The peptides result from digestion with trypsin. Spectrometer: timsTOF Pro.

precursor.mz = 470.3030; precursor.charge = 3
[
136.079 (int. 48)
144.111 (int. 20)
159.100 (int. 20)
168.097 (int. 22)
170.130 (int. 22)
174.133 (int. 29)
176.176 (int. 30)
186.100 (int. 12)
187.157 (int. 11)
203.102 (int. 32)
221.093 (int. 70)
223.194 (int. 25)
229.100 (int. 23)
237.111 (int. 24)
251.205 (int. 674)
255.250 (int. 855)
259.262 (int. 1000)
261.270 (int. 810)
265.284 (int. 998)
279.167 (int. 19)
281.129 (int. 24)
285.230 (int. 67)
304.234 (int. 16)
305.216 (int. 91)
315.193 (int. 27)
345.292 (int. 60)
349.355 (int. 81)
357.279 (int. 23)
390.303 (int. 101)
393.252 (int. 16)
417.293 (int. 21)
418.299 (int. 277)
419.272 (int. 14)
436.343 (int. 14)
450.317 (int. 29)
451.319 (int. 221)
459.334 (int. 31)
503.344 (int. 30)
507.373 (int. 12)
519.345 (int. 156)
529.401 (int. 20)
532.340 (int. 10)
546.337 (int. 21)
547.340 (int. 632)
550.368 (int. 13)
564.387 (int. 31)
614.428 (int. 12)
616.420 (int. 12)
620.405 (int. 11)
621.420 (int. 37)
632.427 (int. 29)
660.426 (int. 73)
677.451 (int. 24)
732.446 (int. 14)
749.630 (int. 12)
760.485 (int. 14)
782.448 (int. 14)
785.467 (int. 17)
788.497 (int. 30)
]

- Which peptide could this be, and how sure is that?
  (tmtpro)-LELQGIK(tmtpro)
Estimated confidence: 0.95

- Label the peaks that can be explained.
  305.216,intact tag
390.303,a1
418.299,b1
451.319,y1
519.345,a2
547.340,b2
621.420,y3
632.427,a3
660.426,b3

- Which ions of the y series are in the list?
  y1 and y3.

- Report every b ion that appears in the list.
  b1, b2 and b3.